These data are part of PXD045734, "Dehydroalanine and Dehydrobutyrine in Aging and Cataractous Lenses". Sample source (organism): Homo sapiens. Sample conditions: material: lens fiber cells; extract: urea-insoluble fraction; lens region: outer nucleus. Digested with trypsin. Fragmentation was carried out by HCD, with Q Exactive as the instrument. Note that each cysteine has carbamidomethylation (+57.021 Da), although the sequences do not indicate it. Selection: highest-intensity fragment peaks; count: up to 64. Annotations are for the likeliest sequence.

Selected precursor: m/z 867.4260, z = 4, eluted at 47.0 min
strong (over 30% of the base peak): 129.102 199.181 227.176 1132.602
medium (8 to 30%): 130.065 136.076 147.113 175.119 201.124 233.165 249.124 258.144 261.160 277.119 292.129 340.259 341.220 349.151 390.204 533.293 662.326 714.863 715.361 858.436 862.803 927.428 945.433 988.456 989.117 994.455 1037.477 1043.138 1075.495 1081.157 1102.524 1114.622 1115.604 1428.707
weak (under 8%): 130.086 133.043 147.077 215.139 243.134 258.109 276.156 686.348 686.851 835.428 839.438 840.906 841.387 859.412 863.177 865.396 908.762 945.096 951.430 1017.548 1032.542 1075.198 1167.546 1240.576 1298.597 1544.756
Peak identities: 147.113 -> y_1 +K, 276.156 -> y_2 +E, 533.293 -> y_5 +TGV, 662.326 -> y_6 +E, 1017.548 -> y_9 +NLK, 1114.622 -> y_10 +P, 686.348 -> y_12(2+) +PC, 1428.707 -> y_13 +G, 714.863 -> y_13(2+), 1102.524 -> y_20(2+), 227.176 -> b_2 +II, 340.259 -> b_3 +I, 840.906 -> b_14(2+), 129.102 -> y_1-18, 130.086 -> y_1-17, 258.144 -> y_2-18, 1167.546 -> b_20-18(2+), 199.181 -> a_2, 215.139 -> internal-EL-28, 233.165 -> internal-IF-28, 243.134 -> internal-EL, 249.124 -> internal-FE-28, 258.109 -> internal-EQ, 261.160 -> internal-IF, 277.119 -> internal-FE, 390.204 -> internal-IFE, 133.043 -> imm C(cam), 686.851 -> y_12(2+) isotope, 715.361 -> y_13(2+) isotope
Candidate: IIIFEQENFQGHSHELN(+0.98)GPCPNLKETGVEK at M+1 - 50% / IIIFEQENFQ(+0.98)GHSHELN(+0.98)GPCPNLKETGVEK - 25% / IIIFEQEN(+0.98)FQGHSHELN(+0.98)GPCPNLKETGVEK - 5%
Taxon: Homo sapiens
Neutral mass: 3465.675 Da (M+1 peak)